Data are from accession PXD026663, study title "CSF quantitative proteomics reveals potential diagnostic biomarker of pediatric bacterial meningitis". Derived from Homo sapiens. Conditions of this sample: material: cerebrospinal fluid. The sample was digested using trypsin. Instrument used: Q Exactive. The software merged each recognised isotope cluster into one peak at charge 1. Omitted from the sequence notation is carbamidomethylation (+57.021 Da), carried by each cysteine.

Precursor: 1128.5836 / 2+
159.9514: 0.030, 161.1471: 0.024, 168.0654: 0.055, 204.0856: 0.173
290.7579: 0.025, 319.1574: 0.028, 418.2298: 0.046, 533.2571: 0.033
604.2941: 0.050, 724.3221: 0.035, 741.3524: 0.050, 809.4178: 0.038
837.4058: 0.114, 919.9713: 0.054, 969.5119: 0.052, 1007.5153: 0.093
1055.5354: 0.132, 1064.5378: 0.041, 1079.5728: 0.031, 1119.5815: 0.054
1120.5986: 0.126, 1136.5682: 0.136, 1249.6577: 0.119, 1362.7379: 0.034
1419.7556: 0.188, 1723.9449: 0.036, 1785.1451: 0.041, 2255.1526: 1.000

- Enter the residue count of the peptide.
  Number of residues: 21.

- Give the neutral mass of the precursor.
  With 1.00728 as the proton mass, (m/z − 1.00728) × 2 = 2255.153 Da.

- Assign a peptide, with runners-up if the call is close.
  KAEEEHLGILGPQLHADVGDK 99%

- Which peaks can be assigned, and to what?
  319.1574  y3
418.2298  y4
533.2571  y5
604.2941  y6
741.3524  y7
1136.5682  y11
1249.6577  y12
1362.7379  y13
1419.7556  y14
1064.5378  y20++
724.3221  b6
837.4058  b7
1007.5153  b9
1120.5986  b10
919.9713  b17++
969.5119  b18++
1055.5354  b20++
809.4178  a7
1119.5815  precursor-H2O++

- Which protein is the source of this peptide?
  Ceruloplasmin (CP, P00450), residues 799 to 819.